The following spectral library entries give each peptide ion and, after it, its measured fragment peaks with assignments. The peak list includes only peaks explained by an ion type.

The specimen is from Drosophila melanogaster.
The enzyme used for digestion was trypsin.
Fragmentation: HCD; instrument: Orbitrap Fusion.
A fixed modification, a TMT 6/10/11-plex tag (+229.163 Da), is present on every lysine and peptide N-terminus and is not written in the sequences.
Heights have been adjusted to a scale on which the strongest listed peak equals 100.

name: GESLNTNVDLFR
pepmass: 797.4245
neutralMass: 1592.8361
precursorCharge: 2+
mz: [120.081,158.093,175.119,216.098,230.170,287.192,305.161,322.187,388.239,416.235,435.271,475.272,503.266,550.299,588.356,616.350,702.399,730.393,788.421,788.919,831.442,864.457,945.485,960.483,978.499,1044.550,1073.569,1142.554,1159.579,1178.617]
intensity: [14,8,37,6,100,9,15,7,13,17,63,6,20,6,11,18,6,24,6,7,11,6,19,10,7,7,6,6,31,14]
ion: ["F immonium","y1-NH3","y1","internal NT","intact tag","b1","y2-NH3","y2","a2","b2","y3","a3","b3","y4","a4","b4","a5","b5","p-H2O++","p-NH3++","b6","y7","b7","y8-H2O","y8","b8","y9-H2O","b9-NH3","b9","y10"]
Estimated confidence: 0.99

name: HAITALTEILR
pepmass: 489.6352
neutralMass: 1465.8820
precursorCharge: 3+
mz: [145.097,158.093,173.092,175.119,184.119,187.144,197.129,199.181,203.103,215.139,219.637,227.176,230.171,231.098,243.134,268.166,271.177,276.179,286.176,288.203,317.698,326.171,326.703,339.234,344.182,353.216,362.222,367.229,384.261,401.288,410.272,415.219,438.267,457.266,512.320,523.356,530.331,551.351,613.368,631.378,634.388,652.399,695.442,705.426,723.437,726.452,744.463,797.490,815.500,898.538,916.548]
intensity: [6,4,5,23,9,2,6,3,4,6,10,3,16,13,2,4,12,6,4,7,52,5,13,9,9,5,8,68,5,22,10,2,100,2,4,5,25,26,3,65,13,17,3,7,16,4,31,3,22,4,21]
ion: ["internal TA-CO","y1-NH3","internal TA","y1","b1++","internal IT-CO","internal IT-H2O","internal IL-CO","internal TE-CO","internal IT","b2++","internal IL","intact tag","internal TE","internal EI","internal AIT-H2O","y2-NH3","b3++","internal AIT","y2","b4-H2O++","internal LTE-H2O","b4++","a1","internal LTE","b5-H2O++","b5++","b1","y3-NH3","y3","a2","internal ALTE","b2","internal LTEI","y4-H2O","a3","y4","b3","y5-H2O","y5","b4-H2O","b4","a5","b5-H2O","b5","y6-H2O","y6","y7-H2O","y7","y8-H2O","y8"]
Estimated confidence: 0.99

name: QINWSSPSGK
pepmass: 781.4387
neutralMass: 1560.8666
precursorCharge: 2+
mz: [159.091,230.170,301.129,330.233,358.228,376.275,433.296,443.316,471.311,520.327,557.359,585.354,599.371,617.380,686.402,704.412,743.438,771.433,772.925,791.444,830.471,840.455,841.443,858.465,917.501,927.486,945.497,977.523,1074.541,1091.564,1129.578,1204.653]
intensity: [3,100,3,31,87,20,18,13,30,6,7,45,3,76,2,34,20,21,16,42,4,4,2,21,7,9,19,18,3,24,2,13]
ion: ["W immonium","intact tag","internal NW","a1","b1","y1","y2","a2","b2","y3","a3","b3","y4-H2O","y4","y5-H2O","y5","a4","b4","p-NH3++","y6","a5","b5-H2O","b5-NH3","b5","a6","b6-H2O","b6","y7","y8-NH3","y8","b8","y9"]
Estimated confidence: 0.99